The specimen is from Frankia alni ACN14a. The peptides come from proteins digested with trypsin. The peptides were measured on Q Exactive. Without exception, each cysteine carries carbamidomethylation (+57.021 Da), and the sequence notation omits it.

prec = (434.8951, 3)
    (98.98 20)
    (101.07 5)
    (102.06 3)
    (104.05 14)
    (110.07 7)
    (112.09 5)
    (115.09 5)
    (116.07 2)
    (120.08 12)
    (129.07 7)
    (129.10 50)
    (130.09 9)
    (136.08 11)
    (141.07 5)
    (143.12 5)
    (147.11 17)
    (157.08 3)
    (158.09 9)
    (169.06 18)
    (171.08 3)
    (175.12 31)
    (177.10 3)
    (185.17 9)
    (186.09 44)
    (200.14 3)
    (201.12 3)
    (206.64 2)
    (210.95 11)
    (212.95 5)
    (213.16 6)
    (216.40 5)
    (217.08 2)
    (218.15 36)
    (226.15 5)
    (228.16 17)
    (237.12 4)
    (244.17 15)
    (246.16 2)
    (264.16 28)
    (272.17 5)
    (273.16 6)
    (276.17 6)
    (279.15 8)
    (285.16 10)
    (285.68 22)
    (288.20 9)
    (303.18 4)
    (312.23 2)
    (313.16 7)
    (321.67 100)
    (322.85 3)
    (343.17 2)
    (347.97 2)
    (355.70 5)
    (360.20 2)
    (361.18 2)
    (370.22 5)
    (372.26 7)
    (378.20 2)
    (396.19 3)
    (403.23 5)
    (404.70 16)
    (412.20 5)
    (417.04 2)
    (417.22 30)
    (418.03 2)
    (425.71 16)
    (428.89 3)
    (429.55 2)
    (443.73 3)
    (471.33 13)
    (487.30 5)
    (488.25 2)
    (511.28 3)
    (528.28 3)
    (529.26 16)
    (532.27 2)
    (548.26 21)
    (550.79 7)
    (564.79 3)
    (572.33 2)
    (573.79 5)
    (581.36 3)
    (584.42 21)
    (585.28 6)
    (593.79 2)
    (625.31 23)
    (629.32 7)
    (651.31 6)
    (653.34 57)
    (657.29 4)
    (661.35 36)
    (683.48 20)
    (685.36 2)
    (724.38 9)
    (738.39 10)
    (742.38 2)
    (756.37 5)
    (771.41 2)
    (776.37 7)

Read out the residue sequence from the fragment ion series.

For precursor m/z 434.8951 and charge 3+: neutral mass 1301.663 Da.

For the y series, read from the C-terminus and start from water plus a proton (19.018):
y1 175.12: +156.10 = R
y2 246.16: +71.04 = A
y3 360.20: +114.04 = N
y4 417.22: +57.02 = G
y5 548.26: +131.04 = M
y6 661.35: +113.09 = L/I
y7 776.37: +115.02 = D
From the end of the y ladder to the whole peptide (MH+): 526.30 = residues left unassigned

These steps get as far as {526.30}DLMGNAR, leaving the gaps open. Mass does not tell L from I, so L stands for either.

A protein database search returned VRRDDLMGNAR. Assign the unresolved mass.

526.30: VRRD, 526.298 by calculation
Calculated mass 1301.662 Da; observed 1301.663 Da.

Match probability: 0.99
Peak labels:
321.67 → b_5++
661.35 → y_6
175.12 → y_1
417.22 → y_4
264.16 → b_4++
625.31 → b_5-NH3
548.26 → y_5
529.26 → b_9++
104.05 → immonium M
120.08 → b_2-NH3++
738.39 → b_6-NH3
158.09 → y_1-NH3
313.16 → b_5-NH3++
776.37 → y_7
112.09 → immonium R-NH3
428.89 → prec-H2O+++
443.73 → b_7++
564.79 → b_10++
593.79 → y_10-NH3++
360.20 → y_3
246.16 → y_2
343.17 → y_3-NH3
206.64 → b_3++